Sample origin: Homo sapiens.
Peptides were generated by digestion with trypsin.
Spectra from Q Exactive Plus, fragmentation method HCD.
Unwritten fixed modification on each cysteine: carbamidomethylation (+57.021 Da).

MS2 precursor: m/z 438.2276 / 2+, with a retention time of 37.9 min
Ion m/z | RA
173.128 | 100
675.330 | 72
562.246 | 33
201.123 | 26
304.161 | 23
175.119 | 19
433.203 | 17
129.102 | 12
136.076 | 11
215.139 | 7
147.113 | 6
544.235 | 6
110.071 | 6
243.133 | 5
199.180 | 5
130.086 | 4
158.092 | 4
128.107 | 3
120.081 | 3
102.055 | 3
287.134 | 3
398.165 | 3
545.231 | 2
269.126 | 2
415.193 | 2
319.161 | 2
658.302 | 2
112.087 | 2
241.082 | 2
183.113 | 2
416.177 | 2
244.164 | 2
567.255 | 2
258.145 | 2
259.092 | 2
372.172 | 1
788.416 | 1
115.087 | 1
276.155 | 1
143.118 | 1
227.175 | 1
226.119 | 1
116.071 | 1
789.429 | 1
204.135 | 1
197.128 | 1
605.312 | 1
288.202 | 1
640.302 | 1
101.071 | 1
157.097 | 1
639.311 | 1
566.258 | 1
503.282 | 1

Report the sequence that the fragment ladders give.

In neutral form, the 2+ precursor at m/z 438.2276 has a mass of 874.441 Da.

Reading from the C-terminal end, the y series starts at water plus a proton (19.018):
y1 175.119: +156.101 = R
y2 304.161: +129.042 = E
y3 433.203: +129.042 = E
y4 562.246: +129.043 = E
y5 675.330: +113.084 = L/I
y6 788.416: +113.086 = L/I
Delta mass, final y ion to intact peptide (MH+): 87.03 = S

The matching peptide is SLLEEER; 874.440 Da is its calculated mass. These steps cannot tell L from I.

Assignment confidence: firm
Fragment assignments: 175.119 [y1] | 304.161 [y2] | 433.203 [y3] | 562.246 [y4] | 675.330 [y5] | 788.416 [y6] | 201.123 [b2] | 158.092 [y1-NH3] | 287.134 [y2-NH3] | 415.193 [y3-H2O] | 416.177 [y3-NH3] | 544.235 [y4-H2O] | 658.302 [y5-NH3] | 183.113 [b2-H2O] | 173.128 [a2] | 199.180 [internal-LL-CO] | 215.139 [internal-LE-CO] | 227.175 [internal-LL] | 241.082 [internal-EE-H2O] | 243.133 [internal-LE] | 259.092 [internal-EE] | 102.055 [imm E] | 112.087 [imm R-NH3]